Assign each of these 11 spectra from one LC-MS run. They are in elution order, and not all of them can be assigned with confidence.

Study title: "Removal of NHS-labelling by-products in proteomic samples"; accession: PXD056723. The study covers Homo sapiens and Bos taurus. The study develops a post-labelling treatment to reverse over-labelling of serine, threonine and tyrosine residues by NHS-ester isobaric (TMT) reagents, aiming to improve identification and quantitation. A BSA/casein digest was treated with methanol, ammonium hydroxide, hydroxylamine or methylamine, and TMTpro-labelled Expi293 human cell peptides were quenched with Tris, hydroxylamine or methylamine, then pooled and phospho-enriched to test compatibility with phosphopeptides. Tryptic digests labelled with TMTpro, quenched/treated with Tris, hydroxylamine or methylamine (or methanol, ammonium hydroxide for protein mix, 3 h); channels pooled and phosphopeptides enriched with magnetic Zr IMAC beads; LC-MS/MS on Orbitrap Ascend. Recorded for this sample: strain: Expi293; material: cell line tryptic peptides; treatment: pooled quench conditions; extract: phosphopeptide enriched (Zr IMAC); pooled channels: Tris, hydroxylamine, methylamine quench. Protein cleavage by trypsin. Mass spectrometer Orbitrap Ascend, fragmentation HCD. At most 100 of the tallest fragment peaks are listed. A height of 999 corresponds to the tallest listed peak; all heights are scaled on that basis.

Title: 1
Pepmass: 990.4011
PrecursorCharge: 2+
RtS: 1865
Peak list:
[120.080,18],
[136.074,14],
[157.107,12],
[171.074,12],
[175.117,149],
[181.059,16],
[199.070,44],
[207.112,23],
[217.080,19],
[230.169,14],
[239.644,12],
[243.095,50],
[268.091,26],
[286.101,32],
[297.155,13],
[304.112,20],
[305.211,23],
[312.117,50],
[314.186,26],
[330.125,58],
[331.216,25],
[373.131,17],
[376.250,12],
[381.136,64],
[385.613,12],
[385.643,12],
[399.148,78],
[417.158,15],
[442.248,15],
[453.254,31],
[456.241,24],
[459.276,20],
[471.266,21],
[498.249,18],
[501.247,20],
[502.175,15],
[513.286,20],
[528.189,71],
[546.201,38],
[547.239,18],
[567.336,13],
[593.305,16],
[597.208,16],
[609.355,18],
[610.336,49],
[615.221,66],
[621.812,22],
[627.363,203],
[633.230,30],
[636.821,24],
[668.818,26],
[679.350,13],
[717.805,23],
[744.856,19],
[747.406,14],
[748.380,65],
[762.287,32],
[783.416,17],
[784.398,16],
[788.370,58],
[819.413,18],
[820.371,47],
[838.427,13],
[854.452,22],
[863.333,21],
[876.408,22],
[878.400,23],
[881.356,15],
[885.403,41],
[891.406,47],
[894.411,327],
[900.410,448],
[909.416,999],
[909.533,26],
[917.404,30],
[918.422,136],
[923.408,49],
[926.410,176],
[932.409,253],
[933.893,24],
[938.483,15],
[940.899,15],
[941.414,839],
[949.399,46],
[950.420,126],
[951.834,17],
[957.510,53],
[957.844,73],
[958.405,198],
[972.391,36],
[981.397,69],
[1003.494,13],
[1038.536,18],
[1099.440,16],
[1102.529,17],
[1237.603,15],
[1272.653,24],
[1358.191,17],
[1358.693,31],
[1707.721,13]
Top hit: [Acetyl]-AESSESFTM[Oxidation]ASS[Phospho]PAQRR
Assignment confidence: 95%
Alternative assignments: [Acetyl]-AESSESFTM[Oxidation]AS[Phospho]SPAQRR (confidence 5%)
The site of the modification is ambiguous.
Order not shown by the fragments: F7-T8, M9-S12, P13-A14
Peak assignments under the best match:
precursor-H3PO4++	941.414
y5	627.363
precursor-CH4SO++	958.405
y1	175.117
b4-H2O	399.148
b5-H2O	528.189
precursor-H2O++	981.397
b6-H2O	615.221
b3	330.125
b3-H2O	312.117
b2	243.095
y5-NH3	610.336
y15-H3PO4++	820.371
b5	546.201
ESS-H2O internal	286.101
b7-H2O	762.287
PAQR internal	453.254
b6	633.230
y2-NH3	314.186
y12-H3PO4++	668.818
y2	331.216
y16++	933.893
y12++	717.805
y8-H3PO4	854.452
b8-H2O	863.333
y4-NH3	513.286
ESS internal	304.112
y9-H3PO4++	501.247
y3	459.276
immonium F	120.080
y7-H3PO4	783.416
y10-H3PO4	1102.529
y3-NH3	442.248
b4	417.158
b8	881.356
b16-H3PO4	1707.721
PAQ internal	297.155
y1-H2O	157.107

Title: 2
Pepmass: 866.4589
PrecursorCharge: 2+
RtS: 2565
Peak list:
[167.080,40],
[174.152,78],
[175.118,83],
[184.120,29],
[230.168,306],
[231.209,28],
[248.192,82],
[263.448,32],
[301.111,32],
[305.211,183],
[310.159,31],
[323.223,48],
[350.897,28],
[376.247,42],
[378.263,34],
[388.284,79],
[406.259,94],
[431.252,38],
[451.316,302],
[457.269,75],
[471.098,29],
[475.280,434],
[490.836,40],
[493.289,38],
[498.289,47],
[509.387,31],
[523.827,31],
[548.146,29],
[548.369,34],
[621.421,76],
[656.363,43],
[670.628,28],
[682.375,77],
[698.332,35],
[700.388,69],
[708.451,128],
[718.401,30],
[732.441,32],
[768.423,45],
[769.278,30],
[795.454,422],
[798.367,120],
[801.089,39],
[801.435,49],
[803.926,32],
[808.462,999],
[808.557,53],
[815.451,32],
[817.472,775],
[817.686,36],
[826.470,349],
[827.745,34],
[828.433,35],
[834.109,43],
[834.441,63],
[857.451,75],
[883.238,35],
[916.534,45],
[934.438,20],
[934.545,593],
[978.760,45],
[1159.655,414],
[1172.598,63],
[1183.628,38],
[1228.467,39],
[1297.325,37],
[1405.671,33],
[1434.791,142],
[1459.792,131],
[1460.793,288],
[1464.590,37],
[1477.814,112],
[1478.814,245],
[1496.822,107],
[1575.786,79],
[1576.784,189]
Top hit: [TMTpro]-TS[Phospho]PQPESGIK[TMTpro]
Assignment confidence: 99%
Order not shown by the fragments: P3-Q4, P5-E6, G8-I9
Peak assignments:
precursor-H3PO4++	817.472
y6	934.545
b2-H3PO4	475.280
y8	1159.655
y1	451.316
cleaved tag	305.211
y4	708.451
b4	798.367
b1	406.259
y3	621.421
precursor-H2O++	857.451
b4-H3PO4	700.388
y6-H2O	916.534
b9-H3PO4	1183.628
a1	378.263

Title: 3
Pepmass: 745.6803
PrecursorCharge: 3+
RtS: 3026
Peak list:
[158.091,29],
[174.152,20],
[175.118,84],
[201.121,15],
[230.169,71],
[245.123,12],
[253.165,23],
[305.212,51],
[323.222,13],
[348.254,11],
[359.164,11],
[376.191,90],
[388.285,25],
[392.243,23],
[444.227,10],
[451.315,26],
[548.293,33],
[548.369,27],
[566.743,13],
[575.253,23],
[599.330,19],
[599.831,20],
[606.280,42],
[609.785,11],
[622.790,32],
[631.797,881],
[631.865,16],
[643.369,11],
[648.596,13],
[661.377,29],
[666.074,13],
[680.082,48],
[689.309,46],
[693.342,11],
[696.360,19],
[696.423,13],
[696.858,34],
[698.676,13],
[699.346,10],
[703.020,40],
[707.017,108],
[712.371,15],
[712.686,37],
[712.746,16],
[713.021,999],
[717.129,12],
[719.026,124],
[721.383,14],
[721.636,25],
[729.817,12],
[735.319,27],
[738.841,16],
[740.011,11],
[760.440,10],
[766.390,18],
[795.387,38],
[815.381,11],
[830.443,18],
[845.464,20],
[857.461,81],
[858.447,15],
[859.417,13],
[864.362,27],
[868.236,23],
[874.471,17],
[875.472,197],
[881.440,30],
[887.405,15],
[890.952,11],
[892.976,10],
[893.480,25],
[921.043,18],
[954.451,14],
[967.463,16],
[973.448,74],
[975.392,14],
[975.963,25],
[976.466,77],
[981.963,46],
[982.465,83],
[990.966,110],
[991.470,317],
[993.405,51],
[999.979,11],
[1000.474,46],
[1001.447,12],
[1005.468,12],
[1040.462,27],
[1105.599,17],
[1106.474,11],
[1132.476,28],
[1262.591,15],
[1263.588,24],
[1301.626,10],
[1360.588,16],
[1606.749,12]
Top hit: [TMTpro]-SSS[Phospho]LVDIREEETEGGSR
Assignment confidence: 50%
Alternative assignments: [TMTpro]-SS[Phospho]SLVDIREEETEGGSR (confidence 45%)
The site of the modification is ambiguous.
Peak assignments under the best match:
precursor-H3PO4+++	713.021
y11++	631.797
b6-H3PO4	875.472
y4	376.191
y1	175.118
b6	973.448
y9	993.405
cleaved tag	305.212
y12++	689.309
y6	606.280
y14++	795.387
b3-H3PO4	548.293
y11-H2O++	622.790
b13-H3PO4++	881.440
y1-NH3	158.091
b4-H3PO4	661.377
y10-NH3	1132.476
y7	735.319
y8	864.362
y10++	575.253
b1	392.243
b11-H3PO4++	766.390
y12-NH3	1360.588
y13++	738.841
y11	1262.591
y9-H2O	975.392
y10-NH3++	566.743
y2-NH3	245.123
precursor-NH3+++	740.011
y4-NH3	359.164
b11++	815.381
b5-H3PO4	760.440

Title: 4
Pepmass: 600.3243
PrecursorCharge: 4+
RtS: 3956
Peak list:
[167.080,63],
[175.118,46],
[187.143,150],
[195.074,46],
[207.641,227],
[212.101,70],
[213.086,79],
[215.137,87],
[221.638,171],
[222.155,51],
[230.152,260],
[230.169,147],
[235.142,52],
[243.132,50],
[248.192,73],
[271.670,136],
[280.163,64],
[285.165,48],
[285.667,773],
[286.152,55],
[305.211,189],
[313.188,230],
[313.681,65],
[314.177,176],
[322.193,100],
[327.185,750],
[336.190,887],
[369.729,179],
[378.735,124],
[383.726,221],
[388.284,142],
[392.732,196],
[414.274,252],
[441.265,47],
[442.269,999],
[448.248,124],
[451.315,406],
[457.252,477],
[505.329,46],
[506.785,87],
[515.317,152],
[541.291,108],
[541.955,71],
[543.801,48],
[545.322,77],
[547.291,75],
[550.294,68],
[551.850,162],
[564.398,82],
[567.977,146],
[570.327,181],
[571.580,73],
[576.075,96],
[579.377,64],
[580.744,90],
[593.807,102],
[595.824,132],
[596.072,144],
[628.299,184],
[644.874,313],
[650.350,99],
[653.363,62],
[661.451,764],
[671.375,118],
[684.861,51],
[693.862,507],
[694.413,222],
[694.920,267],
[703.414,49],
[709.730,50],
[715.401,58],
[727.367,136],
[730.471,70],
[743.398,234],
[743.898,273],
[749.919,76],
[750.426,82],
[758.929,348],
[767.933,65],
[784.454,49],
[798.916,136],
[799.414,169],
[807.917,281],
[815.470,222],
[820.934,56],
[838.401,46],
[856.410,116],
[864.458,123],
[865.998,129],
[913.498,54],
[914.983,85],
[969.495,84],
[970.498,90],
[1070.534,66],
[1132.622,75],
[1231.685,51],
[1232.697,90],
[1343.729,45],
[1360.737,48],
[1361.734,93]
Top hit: [TMTpro]-HQTLEVSLSRDS[Phospho]PLK[TMTpro]
Assignment confidence: 80%
Alternative assignments: [TMTpro]-HQTLEVSLS[Phospho]RDSPLK[TMTpro] (confidence 15%)
The site of the modification is ambiguous.
Peak assignments under the best match:
b1	442.269
b3++	336.190
b2++	285.667
y3	661.451
b3-H2O++	327.185
y9++	693.862
b5++	457.252
y1	451.315
y11-H3PO4++	758.929
y9-H3PO4++	644.874
y11++	807.917
y10++ iso1	743.898
y10-H3PO4++ iso1	694.920
a1	414.274
y10++	743.398
y10-H3PO4++	694.413
y12-H3PO4++	815.470
b4-H2O++	383.726
b4++	392.732
cleaved tag	305.211
b2	570.327
b1++	221.638
y11-H2O++ iso1	799.414
TL-CO internal	187.143
precursor-NH3++++	596.072
y11-H2O++	798.916
precursor-H2O++++	595.824
y13-H3PO4++	865.998
b5-H2O++	448.248
y12++	864.458
b3	671.375
y6-H2O++	541.291
y7++	593.807
y8++	650.350
y14-NH3++	970.498
TL internal	215.137
b6++	506.785
y13++	914.983
y2	564.398
y4-H3PO4	730.471
y6++	550.294
b3-H2O	653.363
b5	913.498
y9-H2O++	684.861
LE internal	243.132
b4	784.454

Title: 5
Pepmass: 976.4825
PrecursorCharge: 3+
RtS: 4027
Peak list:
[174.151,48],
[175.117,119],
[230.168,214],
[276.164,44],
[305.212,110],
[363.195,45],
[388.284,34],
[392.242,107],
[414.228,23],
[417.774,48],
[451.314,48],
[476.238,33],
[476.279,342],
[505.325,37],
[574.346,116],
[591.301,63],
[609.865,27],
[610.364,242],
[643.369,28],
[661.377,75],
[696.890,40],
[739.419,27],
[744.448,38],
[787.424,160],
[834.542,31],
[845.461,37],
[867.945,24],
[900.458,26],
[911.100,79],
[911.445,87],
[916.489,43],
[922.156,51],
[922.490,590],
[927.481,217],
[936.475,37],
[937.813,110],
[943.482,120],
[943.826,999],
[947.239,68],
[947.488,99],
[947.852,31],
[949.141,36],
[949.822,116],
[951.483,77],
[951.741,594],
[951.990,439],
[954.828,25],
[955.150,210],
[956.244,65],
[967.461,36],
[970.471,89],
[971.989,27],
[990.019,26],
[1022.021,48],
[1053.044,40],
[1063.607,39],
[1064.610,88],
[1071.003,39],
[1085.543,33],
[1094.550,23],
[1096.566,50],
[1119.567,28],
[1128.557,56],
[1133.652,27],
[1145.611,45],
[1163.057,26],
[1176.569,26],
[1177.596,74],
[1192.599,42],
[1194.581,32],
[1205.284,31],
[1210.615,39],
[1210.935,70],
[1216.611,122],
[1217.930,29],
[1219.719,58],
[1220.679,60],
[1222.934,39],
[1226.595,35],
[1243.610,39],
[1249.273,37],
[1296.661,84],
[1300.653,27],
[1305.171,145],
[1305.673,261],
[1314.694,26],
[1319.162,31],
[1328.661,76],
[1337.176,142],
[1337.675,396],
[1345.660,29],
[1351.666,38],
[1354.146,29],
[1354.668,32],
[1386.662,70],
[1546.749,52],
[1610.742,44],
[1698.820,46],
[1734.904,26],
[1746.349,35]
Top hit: [TMTpro]-SIS[Phospho]SPSVSSETM[Oxidation]DK[TMTpro]PVDLSTR
Assignment confidence: 75%
Alternative assignments: [TMTpro]-SISS[Phospho]PSVSSETM[Oxidation]DK[TMTpro]PVDLSTR (confidence 20%)
The site of the modification is ambiguous.
Peak assignments under the best match:
precursor-H3PO4+++	943.826
y4	476.279
y8++	610.364
precursor-CH4SO+++	955.150
y7	787.424
y1	175.117
b3-H3PO4	574.346
cleaved tag	305.212
b1	392.242
precursor-H2O+++	970.471
b4-H3PO4	661.377
b17-H3PO4++	1177.596
y5	591.301
y8	1219.719
y18++	1128.557
y18-CH4SO++	1096.566
b14-H3PO4++	1022.021
y3	363.195
b13-H3PO4	1610.742
y2	276.164
b14++	1071.003
DK[TMTpro]PV internal	744.448
b2	505.325
b6-H3PO4	845.461
y13-CH4SO	1734.904

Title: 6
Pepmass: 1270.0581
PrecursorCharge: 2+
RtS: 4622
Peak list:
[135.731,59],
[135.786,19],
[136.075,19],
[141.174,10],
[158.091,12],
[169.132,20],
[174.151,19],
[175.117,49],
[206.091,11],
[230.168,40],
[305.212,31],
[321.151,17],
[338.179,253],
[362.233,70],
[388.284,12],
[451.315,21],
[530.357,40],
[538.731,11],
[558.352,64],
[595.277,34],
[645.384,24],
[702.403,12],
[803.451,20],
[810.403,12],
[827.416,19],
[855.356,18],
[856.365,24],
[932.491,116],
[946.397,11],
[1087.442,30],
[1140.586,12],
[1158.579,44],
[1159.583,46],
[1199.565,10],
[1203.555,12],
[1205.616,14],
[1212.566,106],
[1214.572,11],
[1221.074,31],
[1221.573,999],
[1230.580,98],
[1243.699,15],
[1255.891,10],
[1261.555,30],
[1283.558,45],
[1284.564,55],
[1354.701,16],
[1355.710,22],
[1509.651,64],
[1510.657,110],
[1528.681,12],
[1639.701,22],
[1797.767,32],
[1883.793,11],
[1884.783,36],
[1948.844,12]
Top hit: [TMTpro]-GPVSGTEPEPVYS[Phospho]MEAADYR
Assignment confidence: 99%
Order not shown by the fragments: P2-V3, P8-E9, P10-V11, Y12-S13, M14-E15, A16-D18
Peak assignments:
y2	338.179
b7	932.491
y13-H3PO4 iso1	1510.657
b1	362.233
y13-H3PO4	1509.651
b3	558.352
y11-H3PO4 iso1	1284.564
y1	175.117
b9 iso1	1159.583
y11-H3PO4	1283.558
b9	1158.579
a3	530.357
y5	595.277
precursor-H3PO4++	1221.074
cleaved tag	305.212
y9-H3PO4	1087.442
precursor-NH3++	1261.555
b4	645.384
b11 iso1	1355.710
b6	803.451
immonium Y	136.075
y7	855.356
y2-NH3	321.151
b11	1354.701
b5	702.403
y1-NH3	158.091
y17-H3PO4	1883.793

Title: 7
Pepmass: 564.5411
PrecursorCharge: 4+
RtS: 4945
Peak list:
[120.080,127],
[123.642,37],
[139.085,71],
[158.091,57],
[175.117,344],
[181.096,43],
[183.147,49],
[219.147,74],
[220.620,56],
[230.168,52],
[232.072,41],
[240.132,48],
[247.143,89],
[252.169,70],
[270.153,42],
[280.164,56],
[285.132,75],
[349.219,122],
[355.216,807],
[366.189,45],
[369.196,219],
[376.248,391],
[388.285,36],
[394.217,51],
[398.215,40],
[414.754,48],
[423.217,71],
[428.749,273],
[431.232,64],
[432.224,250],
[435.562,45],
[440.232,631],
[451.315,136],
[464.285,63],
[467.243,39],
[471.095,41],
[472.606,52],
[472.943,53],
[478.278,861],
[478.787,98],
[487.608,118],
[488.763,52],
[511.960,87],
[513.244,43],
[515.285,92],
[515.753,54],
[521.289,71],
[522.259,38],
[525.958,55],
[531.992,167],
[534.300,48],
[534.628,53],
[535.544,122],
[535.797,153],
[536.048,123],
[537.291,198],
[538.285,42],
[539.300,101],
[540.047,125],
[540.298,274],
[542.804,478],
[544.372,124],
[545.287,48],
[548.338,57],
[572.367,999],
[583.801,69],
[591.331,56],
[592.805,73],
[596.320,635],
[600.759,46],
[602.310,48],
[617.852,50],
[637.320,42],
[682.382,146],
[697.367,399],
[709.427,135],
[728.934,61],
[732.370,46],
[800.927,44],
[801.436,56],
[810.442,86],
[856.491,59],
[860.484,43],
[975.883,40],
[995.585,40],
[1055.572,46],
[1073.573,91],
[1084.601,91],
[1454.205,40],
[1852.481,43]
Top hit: [TMTpro]-APVHFVEPLS[Phospho]PTGVAGHR
Assignment confidence: 99%
Order not shown by the fragments: P2-V3, L9-P11, G16-H17
Peak assignments:
b3	572.367
b6++	478.278
b4++	355.216
y6	596.320
y4	440.232
b7++	542.804
y7	697.367
b1	376.248
y1	175.117
precursor-H3PO4++++ iso1	540.298
b5++	428.749
y9-H3PO4++	432.224
y3	369.196
y11-H3PO4++	537.291
b10-H3PO4++	682.382
b4	709.427
immonium F	120.080
precursor-H3PO4++++	540.047
a3	544.372
y5	539.300
b7	1084.601
y11-H3PO4	1073.573
FV internal	247.143
HF internal	285.132
FV-CO internal	219.147
b5	856.491
y1-NH3	158.091
b8++	591.331
y4++	220.620
y10-H3PO4++	488.763
HFVE internal	513.244
y5++	270.153

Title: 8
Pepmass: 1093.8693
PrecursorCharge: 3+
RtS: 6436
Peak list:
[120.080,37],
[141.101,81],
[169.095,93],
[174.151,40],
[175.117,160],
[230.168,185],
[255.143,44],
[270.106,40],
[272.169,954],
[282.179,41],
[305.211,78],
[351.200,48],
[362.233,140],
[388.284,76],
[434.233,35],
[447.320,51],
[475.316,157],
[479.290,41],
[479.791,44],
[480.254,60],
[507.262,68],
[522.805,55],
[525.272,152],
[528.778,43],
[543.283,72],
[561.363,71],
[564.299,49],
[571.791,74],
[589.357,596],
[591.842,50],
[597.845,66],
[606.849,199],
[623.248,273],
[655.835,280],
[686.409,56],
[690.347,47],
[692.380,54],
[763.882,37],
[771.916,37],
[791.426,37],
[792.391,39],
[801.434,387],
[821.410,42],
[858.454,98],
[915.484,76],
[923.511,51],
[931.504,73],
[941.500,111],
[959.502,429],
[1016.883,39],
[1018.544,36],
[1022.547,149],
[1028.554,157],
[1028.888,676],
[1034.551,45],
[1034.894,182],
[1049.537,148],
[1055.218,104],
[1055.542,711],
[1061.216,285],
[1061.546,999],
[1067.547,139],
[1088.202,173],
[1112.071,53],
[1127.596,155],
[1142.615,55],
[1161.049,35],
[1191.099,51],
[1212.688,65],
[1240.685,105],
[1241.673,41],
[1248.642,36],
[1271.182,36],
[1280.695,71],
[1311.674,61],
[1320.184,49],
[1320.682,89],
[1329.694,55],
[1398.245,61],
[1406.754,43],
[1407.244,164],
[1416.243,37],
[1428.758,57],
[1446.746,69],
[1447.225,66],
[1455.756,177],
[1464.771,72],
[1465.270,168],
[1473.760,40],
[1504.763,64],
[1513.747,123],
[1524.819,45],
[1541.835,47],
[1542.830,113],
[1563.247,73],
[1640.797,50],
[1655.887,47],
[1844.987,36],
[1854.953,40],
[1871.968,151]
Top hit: [TMTpro]-GLNPDGTPALSTLGGFS[Phospho]PASK[TMTpro]PSS[Phospho]PR
Assignment confidence: 95%
Order not shown by the fragments: P8-A9, S11-T12, F16-S17, P18-A19, P22-S24
Peak assignments:
precursor-H3PO4+++ iso1	1061.546
y2	272.169
y6	1055.542
b3	589.357
b7	959.502
b5	801.434
precursor-H3PO4+++	1061.216
y9++	655.835
y5	623.248
y9-H3PO4++	606.849
precursor-NH3+++	1088.202
y1	175.117
b2	475.316
b9	1127.596
y5-H3PO4	525.272
b17-H3PO4	1871.968
b1	362.233
b7-H2O	941.500
b10	1240.685
b6	858.454
PA internal	169.095
b21-NH3++	1320.682
PA-CO internal	141.101
cleaved tag	305.211
y7++	571.791
a7	931.504
a3	561.363
y9-H3PO4	1212.688
b12	1428.758
b4	686.409
y7-H3PO4++	522.805
y19-H3PO4++	1112.071
a2	447.320
y21-H3PO4++	1191.099
y13-H3PO4	1640.797
b21-H2O++	1320.184
y10-H3PO4++	690.347
b13	1541.835
b15	1655.887
b13-NH3	1524.819
y2-NH3	255.143
y6-H3PO4++ iso1	479.791
PAL internal	282.179
y6-H3PO4++	479.290
PDG internal	270.106
y12-H3PO4++	792.391
y11-H3PO4++	763.882
immonium F	120.080
y19++	1161.049

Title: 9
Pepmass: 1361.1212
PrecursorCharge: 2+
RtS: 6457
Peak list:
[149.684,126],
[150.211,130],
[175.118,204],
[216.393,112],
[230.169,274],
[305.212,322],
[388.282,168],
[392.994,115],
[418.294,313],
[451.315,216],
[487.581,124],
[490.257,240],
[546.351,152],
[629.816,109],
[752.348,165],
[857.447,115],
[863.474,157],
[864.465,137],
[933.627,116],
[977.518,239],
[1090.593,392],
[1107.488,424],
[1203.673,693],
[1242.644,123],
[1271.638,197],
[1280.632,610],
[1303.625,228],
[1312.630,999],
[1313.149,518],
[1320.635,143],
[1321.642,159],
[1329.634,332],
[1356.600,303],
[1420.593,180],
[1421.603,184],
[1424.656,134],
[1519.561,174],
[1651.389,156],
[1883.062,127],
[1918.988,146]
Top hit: [TMTpro]-LQTTDNLLPM[Oxidation]S[Phospho]PEEFDEVSR
Assignment confidence: 99%
Order not shown by the fragments: T3-D5, P9-S11, P12-E14, F15-D16, E17-S19
Peak assignments:
b8	1203.673
y9	1107.488
b7	1090.593
cleaved tag	305.212
b1	418.294
y4	490.257
b6	977.518
y1	175.118
y12-H3PO4 iso1	1421.603
y12-H3PO4	1420.593
y6	752.348
b5	863.474
b2	546.351

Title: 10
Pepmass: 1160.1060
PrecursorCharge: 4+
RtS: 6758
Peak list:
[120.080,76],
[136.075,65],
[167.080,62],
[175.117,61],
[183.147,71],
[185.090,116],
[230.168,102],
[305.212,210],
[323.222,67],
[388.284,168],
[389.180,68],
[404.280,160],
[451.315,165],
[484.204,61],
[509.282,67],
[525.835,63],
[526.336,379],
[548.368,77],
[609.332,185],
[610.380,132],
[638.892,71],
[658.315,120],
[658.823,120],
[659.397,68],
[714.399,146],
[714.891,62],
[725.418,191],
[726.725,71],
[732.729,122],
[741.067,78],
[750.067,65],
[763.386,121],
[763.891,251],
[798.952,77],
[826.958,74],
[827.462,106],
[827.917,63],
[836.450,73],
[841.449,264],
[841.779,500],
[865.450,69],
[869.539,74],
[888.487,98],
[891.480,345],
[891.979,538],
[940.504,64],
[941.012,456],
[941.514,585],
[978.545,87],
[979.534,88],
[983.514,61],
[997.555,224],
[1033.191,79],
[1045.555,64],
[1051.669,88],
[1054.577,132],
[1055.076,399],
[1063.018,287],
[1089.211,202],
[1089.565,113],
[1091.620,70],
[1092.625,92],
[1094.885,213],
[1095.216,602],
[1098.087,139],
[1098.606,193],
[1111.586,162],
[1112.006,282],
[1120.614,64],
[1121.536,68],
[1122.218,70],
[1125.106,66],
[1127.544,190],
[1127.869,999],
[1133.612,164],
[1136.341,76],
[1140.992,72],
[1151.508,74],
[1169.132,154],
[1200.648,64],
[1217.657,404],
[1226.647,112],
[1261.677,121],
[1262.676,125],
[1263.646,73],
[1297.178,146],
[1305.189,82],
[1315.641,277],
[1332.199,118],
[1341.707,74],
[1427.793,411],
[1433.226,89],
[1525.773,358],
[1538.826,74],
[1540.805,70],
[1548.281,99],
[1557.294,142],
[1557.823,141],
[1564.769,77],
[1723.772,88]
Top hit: [TMTpro]-VGGTK[TMTpro]PAGGDFGEVLNSAANASATTTEPLPEK[TMTpro]TQES[Phospho]L
Assignment confidence: 70%
Alternative assignments: [TMTpro]-VGGTK[TMTpro]PAGGDFGEVLNSAANASATTTEPLPEK[TMTpro]T[Phospho]QESL (confidence 20%)
The site of the modification is ambiguous.
Peak assignments under the best match:
b14++ iso1	941.514
b13++ iso1	891.979
b14++	941.012
y10-H3PO4	1427.793
y8-H3PO4	1217.657
b5++	526.336
y10	1525.773
b13++	891.480
y8	1315.641
b15++	997.555
cleaved tag	305.212
y8-H3PO4++	609.332
b18++	1133.612
b1	404.280
b19++	1169.132
y10-H3PO4++	714.399
b17++	1098.087
b16++	1054.577
b7++	610.380
y10++	763.386
b21++	1261.677
y8++	658.315
b23-NH3++	1332.199
b12++ iso1	827.462
b27-NH3++	1548.281
b25-NH3++	1433.226
b5	1051.669
b22++	1305.189
immonium F	120.080
PLPEK[TMTpro] internal	869.539
b12++	826.958
b8++	638.892
PEK[TMTpro] internal	659.397
b18-NH3++	1125.106
y7-H3PO4	1120.614
y11++	827.917

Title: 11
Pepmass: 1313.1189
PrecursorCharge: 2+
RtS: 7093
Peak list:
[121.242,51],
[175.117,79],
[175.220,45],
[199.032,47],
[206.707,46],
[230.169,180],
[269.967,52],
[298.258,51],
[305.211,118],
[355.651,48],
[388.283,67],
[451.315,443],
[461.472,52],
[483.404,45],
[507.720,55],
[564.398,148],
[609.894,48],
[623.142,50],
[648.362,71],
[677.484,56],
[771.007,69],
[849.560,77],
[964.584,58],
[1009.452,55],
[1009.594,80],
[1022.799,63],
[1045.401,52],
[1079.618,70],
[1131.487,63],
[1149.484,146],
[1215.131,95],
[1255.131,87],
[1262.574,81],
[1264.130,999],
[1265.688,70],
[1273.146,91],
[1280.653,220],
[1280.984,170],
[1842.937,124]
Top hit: [TMTpro]-GTGQS[Phospho]DDSDIWDDTALIK[TMTpro]
Assignment confidence: 95%
Order not shown by the fragments: G1-Q4, S5-D7, S8-I10, T14-A15
Peak assignments:
precursor-H3PO4++	1264.130
y1	451.315
y2	564.398
b9-H3PO4	1149.484
cleaved tag	305.211
b10-H3PO4	1262.574
y5	849.560
b4	648.362
y7	1079.618
y8	1265.688
y6	964.584
y3	677.484
b7	1045.401